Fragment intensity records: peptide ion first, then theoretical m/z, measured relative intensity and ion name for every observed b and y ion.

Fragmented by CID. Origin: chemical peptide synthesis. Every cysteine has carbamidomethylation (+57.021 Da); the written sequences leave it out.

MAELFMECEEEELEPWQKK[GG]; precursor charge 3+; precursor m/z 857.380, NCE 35
- 261.156   1 [y1+]
- 332.127   8 [b3+]
- 389.251   3 [y2+]
- 400.724   6 [y5++]
- 445.212   6 [b4+]
- 517.309   1 [y3+]
- 586.309   2 [y8++]
- 592.280   7 [b5+]
- 650.830   1 [y9++]
- 703.389   3 [y4+]
- 715.352   2 [y10++]
- 723.320   6 [b6+]
- 779.873   2 [y11++]
- 800.441   30 [y5+]
- 859.888   1 [y12++]
- 924.409   15 [y13++]
- 929.484   5 [y6+]
- 989.930   28 [y14++]
- 1042.568   2 [y7+]
- 1063.464   100 [y15++]
- 1120.006   20 [y16++]
- 1141.436   1 [b9+]
- 1171.611   1 [y8+]
- 1184.527   20 [y17++]
- 1220.046   7 [y18++]
- 1270.479   1 [b10+]
- 1528.564   3 [b12+]
- 1641.648   1 [b13+]
- 1770.691   2 [b14+]

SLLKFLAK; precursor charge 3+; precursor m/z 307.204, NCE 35
- 201.123   14 [b2+]
- 218.150   2 [y2+]
- 239.655   1 [y4++]
- 295.189   2 [b5++]
- 331.234   1 [y3+]
- 351.731   1 [b6++]
- 360.244   100 [y6++]
- 416.786   5 [y7++]
- 478.302   2 [y4+]

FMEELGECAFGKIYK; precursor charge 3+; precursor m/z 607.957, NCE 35
- 279.116   7 [b2+]
- 408.159   2 [b3+]
- 493.760   1 [y8++]
- 537.201   2 [b4+]
- 586.792   10 [y10++]
- 643.334   8 [y11++]
- 707.855   12 [y12++]
- 772.377   100 [y13++]
- 838.378   13 [b14++]